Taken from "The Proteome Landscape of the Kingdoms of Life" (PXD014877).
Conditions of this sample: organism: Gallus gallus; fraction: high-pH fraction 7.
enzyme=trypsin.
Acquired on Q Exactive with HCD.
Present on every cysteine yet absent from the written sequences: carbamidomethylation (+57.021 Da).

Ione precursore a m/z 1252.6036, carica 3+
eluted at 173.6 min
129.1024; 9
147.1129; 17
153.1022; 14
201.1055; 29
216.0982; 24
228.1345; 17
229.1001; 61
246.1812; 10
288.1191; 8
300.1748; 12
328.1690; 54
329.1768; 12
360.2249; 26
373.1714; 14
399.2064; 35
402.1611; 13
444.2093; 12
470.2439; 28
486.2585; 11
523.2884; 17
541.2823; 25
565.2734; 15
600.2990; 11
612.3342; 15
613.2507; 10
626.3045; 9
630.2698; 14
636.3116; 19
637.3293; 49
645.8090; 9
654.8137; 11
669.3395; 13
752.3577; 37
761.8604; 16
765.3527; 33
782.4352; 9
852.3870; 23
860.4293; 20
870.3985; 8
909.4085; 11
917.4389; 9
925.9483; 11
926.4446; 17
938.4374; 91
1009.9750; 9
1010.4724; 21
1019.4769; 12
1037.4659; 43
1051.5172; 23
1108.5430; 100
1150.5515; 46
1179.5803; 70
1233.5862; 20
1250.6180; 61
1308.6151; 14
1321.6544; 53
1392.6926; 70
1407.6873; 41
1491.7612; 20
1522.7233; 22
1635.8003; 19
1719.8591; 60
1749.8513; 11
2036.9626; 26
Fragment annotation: 147.11 is y1 +K, 246.18 is y2 +V, 360.22 is y3 +N, 523.29 is y4 +Y, 637.33 is y5 +N, 752.36 is y6 +D, 938.44 is y7 +W, 1051.52 is y8 +I, 1108.54 is y9 +G, 1179.58 is y10 +A, 1250.62 is y11 +A, 1321.65 is y12 +A, 1392.69 is y13 +A, 1491.76 is y14 +V, 1719.86 is y16 +PM, 860.43 is y16++, 228.13 is b2 +VQ, 565.27 is b5 +AEH, 636.31 is b6 +A, 765.35 is b7 +E, 852.39 is b8 +S, 909.41 is b9 +G, 1037.47 is b10 +Q, 1150.55 is b11 +L, 626.30 is b12++ +T, 1308.62 is b13 +G, 654.81 is b13++, 1407.69 is b14 +V, 1522.72 is b15 +D, 761.86 is b15++, 1635.80 is b16 +L, 1749.85 is b17 +N, 925.95 is b18++ +T, 2036.96 is b20 +GE, 129.10 is y1-H2O, 1233.59 is b12-H2O, 645.81 is b13-H2O++, 917.44 is b18-NH3++, 1009.98 is b20-H2O++, 1010.47 is b20-NH3++, 201.11 is int(PM-CO), 216.10 is int(NT), 229.10 is int(PM), 288.12 is int(AES), 328.17 is int(PMV), 373.17 is int(TGVD), 399.21 is int(PMVA), 402.16 is int(ESGQ), 444.21 is int(DLNT), 470.24 is int(PMVAA), 541.28 is int(PMVAAA), 926.44 is b18++ M+1
ID: VQAEHAESGQLTGVDLNTGEPMVAAAAGIWDNYNVK
Confidence: 99%
Error: -0.2 ppm; Explained intensity: 91%; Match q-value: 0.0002; Precursor neutral mass: 3754.789 Da; Order not shown by the fragments: V1-Q2, A3-H5, G19-E20, P21-M22